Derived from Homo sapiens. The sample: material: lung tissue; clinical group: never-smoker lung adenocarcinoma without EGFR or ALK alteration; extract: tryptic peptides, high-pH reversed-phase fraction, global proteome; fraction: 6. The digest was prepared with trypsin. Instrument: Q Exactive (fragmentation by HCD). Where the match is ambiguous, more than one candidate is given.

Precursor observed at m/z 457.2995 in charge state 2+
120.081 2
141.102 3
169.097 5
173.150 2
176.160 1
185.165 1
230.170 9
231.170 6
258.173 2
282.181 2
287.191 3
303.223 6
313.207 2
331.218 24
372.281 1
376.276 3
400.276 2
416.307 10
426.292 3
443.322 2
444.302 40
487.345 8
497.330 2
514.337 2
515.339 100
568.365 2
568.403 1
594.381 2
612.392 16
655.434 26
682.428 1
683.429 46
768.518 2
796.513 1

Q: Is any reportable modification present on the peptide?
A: Yes. What should be reported: a TMT 6/10/11-plex tag on the N-terminus.

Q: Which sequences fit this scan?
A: (tmt)-TIAPALV, probability 99%

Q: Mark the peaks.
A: [(231.170, "y2 +LV"), (331.218, "b1 +(tmt)-T"), (444.302, "b2 +I"), (515.339, "b3 +A"), (612.392, "b4 +P"), (683.429, "b5 +A"), (796.513, "b6 +L"), (426.292, "b2-H2O"), (497.330, "b3-H2O"), (594.381, "b4-H2O"), (303.223, "a1"), (416.307, "a2"), (487.345, "a3"), (655.434, "a5"), (768.518, "a6"), (141.102, "internal-AP-CO"), (169.097, "internal-AP"), (282.181, "internal-IAP"), (230.170, "whole tag")]

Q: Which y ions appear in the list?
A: y2.

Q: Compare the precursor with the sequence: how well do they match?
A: We calculate m/z 457.2996, so the error is -0.3 ppm.